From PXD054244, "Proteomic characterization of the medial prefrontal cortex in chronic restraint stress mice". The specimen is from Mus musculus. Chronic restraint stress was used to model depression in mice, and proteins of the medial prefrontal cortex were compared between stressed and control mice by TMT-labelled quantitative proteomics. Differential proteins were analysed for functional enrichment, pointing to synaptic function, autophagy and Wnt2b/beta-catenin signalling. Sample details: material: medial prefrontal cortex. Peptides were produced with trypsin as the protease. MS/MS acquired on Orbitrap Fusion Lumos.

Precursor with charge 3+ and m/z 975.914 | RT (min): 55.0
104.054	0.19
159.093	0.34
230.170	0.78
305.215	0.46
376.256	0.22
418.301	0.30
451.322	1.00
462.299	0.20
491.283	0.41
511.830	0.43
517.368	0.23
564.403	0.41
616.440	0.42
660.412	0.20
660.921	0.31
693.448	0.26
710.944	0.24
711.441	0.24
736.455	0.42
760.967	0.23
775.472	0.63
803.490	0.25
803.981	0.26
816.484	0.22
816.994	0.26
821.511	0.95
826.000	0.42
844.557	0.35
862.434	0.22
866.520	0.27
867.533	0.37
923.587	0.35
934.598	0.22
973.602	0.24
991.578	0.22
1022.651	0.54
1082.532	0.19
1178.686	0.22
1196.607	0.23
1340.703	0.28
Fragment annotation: 305.22: cleaved tag, 376.26: b1, 451.32: y1, 462.30: b3++, 491.28: b2, 511.83: b4++, 564.40: y2, 660.41: b7++, 693.45: y3, 710.94: b8++, 711.44: b8++ 13C, 803.49: y5-H2O, 816.48: b10-H2O++, 816.99: b10-NH3++, 821.51: y5, 866.52: b11-NH3++, 923.59: b3, 934.60: y6, 1022.65: b4
Candidate: [TMTpro]-ADK[TMTpro]VPSLTQTVENIGAELK[TMTpro] - 99%
Modified residues: a TMTpro tag on the N-terminus, a TMTpro tag on K3 and a TMTpro tag on K19; Formula: C111[13C]21H224N26[15N]6O40; Calculated monoisotopic mass: 2924.7004 Da; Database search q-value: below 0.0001; Measured neutral mass: 2924.720 Da